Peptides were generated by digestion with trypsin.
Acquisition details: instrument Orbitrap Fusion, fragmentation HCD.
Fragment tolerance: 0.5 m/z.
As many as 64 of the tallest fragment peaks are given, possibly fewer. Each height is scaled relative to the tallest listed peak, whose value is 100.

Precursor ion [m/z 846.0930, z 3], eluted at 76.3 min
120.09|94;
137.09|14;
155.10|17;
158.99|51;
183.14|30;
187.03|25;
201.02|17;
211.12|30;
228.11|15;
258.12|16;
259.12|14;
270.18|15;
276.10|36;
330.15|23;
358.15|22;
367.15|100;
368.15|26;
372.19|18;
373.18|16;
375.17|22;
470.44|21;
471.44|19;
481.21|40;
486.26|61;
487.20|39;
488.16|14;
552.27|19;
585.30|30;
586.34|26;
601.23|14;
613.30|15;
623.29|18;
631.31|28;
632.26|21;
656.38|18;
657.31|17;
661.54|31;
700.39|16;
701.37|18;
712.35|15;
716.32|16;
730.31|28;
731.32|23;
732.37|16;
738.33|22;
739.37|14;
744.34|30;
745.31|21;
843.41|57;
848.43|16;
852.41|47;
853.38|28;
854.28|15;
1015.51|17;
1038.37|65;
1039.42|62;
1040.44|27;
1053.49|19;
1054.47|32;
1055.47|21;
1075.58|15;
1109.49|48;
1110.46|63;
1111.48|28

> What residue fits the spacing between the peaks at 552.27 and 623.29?
The spacing of 71.02 matches alanine (A), whose residue mass is 71.04.

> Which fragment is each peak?
155.10 is y1; 270.18 is y2; 367.15 is y3; 481.21 is y4; 552.27 is y5; 623.29 is y6; 738.33 is y7; 852.41 is y8; 1038.37 is y9; 1109.49 is y10; 631.31 is b6; 744.34 is b7; 843.41 is b8; 1053.49 is b10; 137.09 is y1-H2O; 613.30 is b6-H2O; 716.32 is a7; 120.09 is immonium F; 158.99 is immonium W; 368.15 is y3 isotope; 853.38 is y8 isotope

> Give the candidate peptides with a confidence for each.
IGMAEEIVPLFQVAWNDAANPDK(+8), probability 0.99